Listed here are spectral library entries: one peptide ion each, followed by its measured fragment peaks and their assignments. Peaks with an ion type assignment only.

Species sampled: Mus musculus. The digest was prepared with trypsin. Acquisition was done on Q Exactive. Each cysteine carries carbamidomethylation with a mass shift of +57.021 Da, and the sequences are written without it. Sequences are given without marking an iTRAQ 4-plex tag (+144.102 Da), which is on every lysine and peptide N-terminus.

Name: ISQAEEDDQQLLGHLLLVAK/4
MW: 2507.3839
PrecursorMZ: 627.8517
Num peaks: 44
101.071 7 imm(Q)
102.055 14 imm(E)
110.071 23 imm(H)
145.109 17 cleaved tag
167.093 10 internal-GH-CO
195.088 14 internal-GH
199.180 5 internal-LL-CO
227.175 6 internal-LL
230.198 5 a1
231.061 6 internal-DD
244.093 8 internal-DQ
251.150 7 internal-HL
258.193 10 b1
291.215 51 y1
308.172 29 internal-LGH
345.225 8 b2
359.119 5 internal-DDQ
362.252 100 y2
421.256 20 internal-LLGH
445.288 7 a3
455.273 8 b3-H2O
461.321 56 y3
473.284 42 b3
516.327 5 a4
527.295 7 b4-NH3
544.322 50 b4
574.405 44 y4
610.915 7 y10^2+
645.370 6 a5
666.433 7 y11-NH3^2+
673.364 46 b5
687.489 35 y5
730.461 7 y12-NH3^2+
800.573 21 y6
802.407 17 b6
854.918 12 b14^2+
911.461 9 b15^2+
917.434 15 b7
968.002 6 b16^2+
994.652 11 y8
1032.456 13 b8
1107.738 5 y9
1160.518 5 b9
1288.574 6 b10
Posterior probability: 0.99

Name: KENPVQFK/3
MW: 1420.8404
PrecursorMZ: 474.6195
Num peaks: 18
120.081 5 imm(F)
145.108 30 cleaved tag
209.156 5 b1^2+
273.679 16 b2^2+
291.215 99 y1
321.695 5 b3-H2O^2+
322.186 23 b3-NH3^2+
330.700 100 b3^2+
373.219 9 y5-NH3^2+
379.226 78 b4^2+
428.761 5 b5^2+
438.283 44 y2
548.333 22 y3-H2O
549.315 61 y3-NH3
566.342 21 y3
660.393 50 b3
665.411 8 y4
762.464 7 y5
Posterior probability: 0.99

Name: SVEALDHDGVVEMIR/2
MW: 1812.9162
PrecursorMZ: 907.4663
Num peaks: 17
110.071 33 imm(H)
145.109 47 cleaved tag
158.092 17 y1-NH3
175.119 85 y1
232.141 38 b1
253.094 12 internal-DH
331.209 22 b2
419.244 25 y3
460.253 51 b3
531.291 31 b4
733.360 22 y13-H2O^2+
759.395 26 b6
803.443 100 y7
1055.535 58 y9
1170.560 17 y10
1171.560 23 y10 M+1
1354.678 18 y12
Posterior probability: 0.99

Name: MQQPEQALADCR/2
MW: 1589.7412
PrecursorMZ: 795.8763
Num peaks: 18
145.108 65 cleaved tag
175.119 28 y1
248.154 8 a1
276.149 20 b1
318.122 11 y2-NH3
335.149 100 y2
355.160 10 internal-QPE
376.215 7 a2
404.208 21 b2
426.198 8 internal-PEQA
504.271 7 a3
532.267 19 b3
705.336 7 y6
815.390 9 y7-H2O
833.394 8 y7
1059.489 44 y9
1170.524 6 y10-NH3
1315.601 7 y11
Posterior probability: 0.99

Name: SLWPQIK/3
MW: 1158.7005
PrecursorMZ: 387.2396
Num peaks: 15
101.071 6 imm(Q)
145.108 36 cleaved tag
159.092 81 imm(W)
204.145 10 a1
232.141 55 b1
291.215 100 y1
306.695 10 y4-NH3^2+
317.230 16 a2
327.213 5 b2-H2O
345.225 66 b2
404.299 51 y2
503.310 32 a3
514.350 7 y3-H2O
515.331 67 y3-NH3
531.305 21 b3
Posterior probability: 0.95